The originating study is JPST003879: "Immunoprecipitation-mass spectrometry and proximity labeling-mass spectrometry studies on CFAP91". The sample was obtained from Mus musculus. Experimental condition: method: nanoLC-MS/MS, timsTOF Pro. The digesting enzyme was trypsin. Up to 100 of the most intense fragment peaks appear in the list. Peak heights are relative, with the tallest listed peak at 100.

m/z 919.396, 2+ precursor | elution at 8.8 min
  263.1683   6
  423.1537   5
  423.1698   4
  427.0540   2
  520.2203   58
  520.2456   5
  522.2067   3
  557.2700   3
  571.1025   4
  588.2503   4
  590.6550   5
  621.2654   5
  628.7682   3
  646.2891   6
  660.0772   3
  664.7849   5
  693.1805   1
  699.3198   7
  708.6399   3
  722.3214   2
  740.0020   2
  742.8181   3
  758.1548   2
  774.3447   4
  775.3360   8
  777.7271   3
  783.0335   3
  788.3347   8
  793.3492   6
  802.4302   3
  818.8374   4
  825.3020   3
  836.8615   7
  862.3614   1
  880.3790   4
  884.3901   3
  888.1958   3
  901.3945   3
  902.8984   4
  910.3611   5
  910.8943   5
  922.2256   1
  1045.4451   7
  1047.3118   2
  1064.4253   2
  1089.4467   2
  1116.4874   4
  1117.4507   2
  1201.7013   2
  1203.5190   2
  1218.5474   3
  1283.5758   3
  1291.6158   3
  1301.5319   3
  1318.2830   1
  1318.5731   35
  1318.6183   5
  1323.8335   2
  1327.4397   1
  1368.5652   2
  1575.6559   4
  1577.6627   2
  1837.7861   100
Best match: RPDTSETEEATTPC[Carbamidomethyl]PF, confident
Modifications: carbamidomethylation on C14
Matched intensity: 66%
Backbone bonds with an ion: 9 of 15
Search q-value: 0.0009
Taxon: Mus musculus
Observed mass: 1836.777 Da
Termini: one end was not made by the enzyme
Peaks accounted for: y3 +C[Carbamidomethyl]PF (423.1698); y4 +P (520.2203); y5 +T (621.2654); y6 +T (722.3214); y7 +A (793.3492); y12 (1368.5652); b5 (557.2700); b9 (1045.4451); b10 +A (1116.4874); b12 +TT (1318.5731); b14 +PC[Carbamidomethyl] (1575.6559); b14++ (788.3347); b15++ +P (836.8615); y7-H2O (775.3360); b12-NH3 (1301.5319); b13-H2O++ (699.3198); prec-NH3++ (910.8943); prec (1837.7861)